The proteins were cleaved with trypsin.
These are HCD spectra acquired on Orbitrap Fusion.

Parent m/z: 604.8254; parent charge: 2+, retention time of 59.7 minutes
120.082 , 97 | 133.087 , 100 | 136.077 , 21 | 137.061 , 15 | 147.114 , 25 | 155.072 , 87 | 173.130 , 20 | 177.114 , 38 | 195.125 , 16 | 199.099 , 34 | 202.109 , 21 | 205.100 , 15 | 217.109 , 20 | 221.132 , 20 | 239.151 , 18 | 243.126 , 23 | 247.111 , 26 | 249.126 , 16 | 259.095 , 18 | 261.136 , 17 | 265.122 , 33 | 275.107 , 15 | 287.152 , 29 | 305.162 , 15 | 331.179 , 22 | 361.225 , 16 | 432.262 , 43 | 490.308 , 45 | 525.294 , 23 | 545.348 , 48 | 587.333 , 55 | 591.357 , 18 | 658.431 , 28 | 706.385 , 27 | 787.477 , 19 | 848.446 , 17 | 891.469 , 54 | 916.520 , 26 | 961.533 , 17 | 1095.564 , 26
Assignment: LGFGQDTPFVK
Certainty: very high, 99%
Mods: none | Error: +10.4 ppm | Stretches of unproven order: G2-F3, G4-Q5, P8-V10
Labelled peaks: y1 (147.114); y4 (490.308); y5 (591.357); y6 (706.385); y8 (891.469); y10 (1095.564); imm(F) (120.082)